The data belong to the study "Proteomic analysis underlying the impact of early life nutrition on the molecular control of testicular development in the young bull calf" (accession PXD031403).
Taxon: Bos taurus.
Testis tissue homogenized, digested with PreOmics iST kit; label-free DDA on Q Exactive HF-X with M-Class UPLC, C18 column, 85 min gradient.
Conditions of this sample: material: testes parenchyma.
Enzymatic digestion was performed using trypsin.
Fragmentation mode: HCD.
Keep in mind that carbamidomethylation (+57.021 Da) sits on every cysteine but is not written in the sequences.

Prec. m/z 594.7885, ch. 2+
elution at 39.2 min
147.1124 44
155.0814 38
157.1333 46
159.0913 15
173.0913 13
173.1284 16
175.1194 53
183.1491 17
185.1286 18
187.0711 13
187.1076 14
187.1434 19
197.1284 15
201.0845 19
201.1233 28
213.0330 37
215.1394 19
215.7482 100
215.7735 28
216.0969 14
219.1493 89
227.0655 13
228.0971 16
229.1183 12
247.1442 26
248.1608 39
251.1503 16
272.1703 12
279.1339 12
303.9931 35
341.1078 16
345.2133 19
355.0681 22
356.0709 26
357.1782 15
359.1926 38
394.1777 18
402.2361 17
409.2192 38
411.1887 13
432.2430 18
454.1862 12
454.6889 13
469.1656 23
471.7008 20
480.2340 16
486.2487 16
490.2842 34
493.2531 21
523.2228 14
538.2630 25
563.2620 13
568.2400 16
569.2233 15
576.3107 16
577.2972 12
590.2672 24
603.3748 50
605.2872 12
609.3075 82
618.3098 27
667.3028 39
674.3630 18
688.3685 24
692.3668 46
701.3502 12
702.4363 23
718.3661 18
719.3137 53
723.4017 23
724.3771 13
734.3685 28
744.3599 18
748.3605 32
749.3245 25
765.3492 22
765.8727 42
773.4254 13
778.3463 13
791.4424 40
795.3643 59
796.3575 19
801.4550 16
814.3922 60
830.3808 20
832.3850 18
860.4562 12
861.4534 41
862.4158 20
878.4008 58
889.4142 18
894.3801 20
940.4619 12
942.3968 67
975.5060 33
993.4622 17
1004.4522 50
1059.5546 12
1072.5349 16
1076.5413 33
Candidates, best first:
* ALDGIECASPR (confidence 90%)
Mods: only the fixed ones | Theoretical neutral mass: 1187.5605 Da | Bonds covered: 8 of 10 | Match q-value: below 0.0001 | Taxon: Bos taurus | Observed mass: 1187.562 Da | Order not shown by the fragments: A1-L2, C7-A8
Interpreted peaks: {"175.1194": "y1", "272.1703": "y2", "590.2672": "y5", "719.3137": "y6", "832.3850": "y7", "889.4142": "y8", "1004.4522": "y9", "185.1286": "b2", "357.1782": "b4", "830.3808": "b8", "814.3922": "y7-H2O", "157.1333": "a2"}
Apparently also in the isolation window: ISQLTNMGPTK, charge 2, m/z 595.32; its peaks: y1 147.1124, b2 201.1233, y2 248.1608, y3 345.2133, y4 402.2361, y7 748.3605, y8 861.4534, y10 1076.5413